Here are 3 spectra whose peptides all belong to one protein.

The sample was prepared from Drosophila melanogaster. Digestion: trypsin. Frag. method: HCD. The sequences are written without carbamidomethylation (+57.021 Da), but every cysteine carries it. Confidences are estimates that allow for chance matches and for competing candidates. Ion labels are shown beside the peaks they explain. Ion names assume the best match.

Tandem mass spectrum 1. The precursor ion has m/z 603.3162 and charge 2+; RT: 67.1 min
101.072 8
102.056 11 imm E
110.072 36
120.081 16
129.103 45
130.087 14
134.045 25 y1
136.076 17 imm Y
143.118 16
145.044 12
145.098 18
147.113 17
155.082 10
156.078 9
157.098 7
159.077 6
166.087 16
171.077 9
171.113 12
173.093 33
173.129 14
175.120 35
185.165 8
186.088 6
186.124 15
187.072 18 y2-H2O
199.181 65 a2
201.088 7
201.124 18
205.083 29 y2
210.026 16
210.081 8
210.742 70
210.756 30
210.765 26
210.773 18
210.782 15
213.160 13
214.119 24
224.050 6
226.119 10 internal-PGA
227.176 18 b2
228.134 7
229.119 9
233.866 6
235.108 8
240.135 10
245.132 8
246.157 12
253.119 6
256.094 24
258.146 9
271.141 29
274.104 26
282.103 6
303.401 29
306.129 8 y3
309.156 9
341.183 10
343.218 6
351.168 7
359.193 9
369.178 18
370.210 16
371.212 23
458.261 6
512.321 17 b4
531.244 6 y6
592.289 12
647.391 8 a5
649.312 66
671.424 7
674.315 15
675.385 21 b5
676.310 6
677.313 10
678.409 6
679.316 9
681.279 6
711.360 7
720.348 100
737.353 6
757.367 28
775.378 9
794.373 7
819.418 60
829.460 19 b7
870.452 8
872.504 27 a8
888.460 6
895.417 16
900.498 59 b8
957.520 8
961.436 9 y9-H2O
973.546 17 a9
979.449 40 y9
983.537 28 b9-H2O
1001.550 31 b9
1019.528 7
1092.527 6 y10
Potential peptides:
- LIERYPGATAD [99%]

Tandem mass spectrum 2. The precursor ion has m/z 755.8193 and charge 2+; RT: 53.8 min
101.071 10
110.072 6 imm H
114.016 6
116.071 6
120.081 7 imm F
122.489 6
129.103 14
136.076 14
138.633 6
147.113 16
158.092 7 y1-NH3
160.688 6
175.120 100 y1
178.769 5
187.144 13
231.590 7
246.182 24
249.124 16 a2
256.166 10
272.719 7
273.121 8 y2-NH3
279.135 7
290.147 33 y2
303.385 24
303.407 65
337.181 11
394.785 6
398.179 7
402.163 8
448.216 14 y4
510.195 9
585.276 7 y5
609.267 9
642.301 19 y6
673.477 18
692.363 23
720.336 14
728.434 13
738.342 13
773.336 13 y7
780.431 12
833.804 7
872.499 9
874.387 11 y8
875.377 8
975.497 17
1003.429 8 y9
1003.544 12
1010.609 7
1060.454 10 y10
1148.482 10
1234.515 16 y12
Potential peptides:
- EFSSGETMGHSADR [99%]

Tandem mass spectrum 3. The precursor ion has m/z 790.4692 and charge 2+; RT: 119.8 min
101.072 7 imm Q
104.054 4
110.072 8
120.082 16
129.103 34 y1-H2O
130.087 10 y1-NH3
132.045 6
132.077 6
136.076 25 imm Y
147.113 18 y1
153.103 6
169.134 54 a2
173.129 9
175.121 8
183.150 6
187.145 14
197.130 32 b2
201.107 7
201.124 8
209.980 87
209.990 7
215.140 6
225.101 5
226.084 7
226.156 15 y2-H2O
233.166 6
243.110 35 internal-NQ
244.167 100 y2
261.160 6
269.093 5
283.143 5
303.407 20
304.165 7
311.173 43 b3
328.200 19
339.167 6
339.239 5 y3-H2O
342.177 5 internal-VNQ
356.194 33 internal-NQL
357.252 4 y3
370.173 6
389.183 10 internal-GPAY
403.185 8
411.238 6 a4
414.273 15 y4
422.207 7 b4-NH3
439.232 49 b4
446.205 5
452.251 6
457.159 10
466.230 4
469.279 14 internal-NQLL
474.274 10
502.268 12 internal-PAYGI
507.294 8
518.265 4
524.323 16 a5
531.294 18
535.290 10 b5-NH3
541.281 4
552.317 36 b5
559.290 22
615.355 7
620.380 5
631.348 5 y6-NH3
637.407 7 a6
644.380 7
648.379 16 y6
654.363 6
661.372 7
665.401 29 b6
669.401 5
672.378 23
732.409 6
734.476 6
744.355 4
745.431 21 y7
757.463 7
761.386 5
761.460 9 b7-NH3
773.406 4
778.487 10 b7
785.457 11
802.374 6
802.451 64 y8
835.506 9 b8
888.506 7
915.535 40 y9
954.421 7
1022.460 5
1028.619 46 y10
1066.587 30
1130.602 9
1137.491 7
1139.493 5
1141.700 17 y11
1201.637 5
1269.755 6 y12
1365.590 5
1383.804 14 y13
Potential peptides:
- PVNQLLLGPAYGIPK [99%]

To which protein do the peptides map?
acetyl-CoA C-acyltransferase (Mtpbeta, O77466).

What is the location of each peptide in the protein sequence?
EFSSGETMGHSADR (206-219), PVNQLLLGPAYGIPK (338-352), LIERYPGATAD (459-469).

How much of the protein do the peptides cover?
Residue count: 40 covered of 469 total (9%).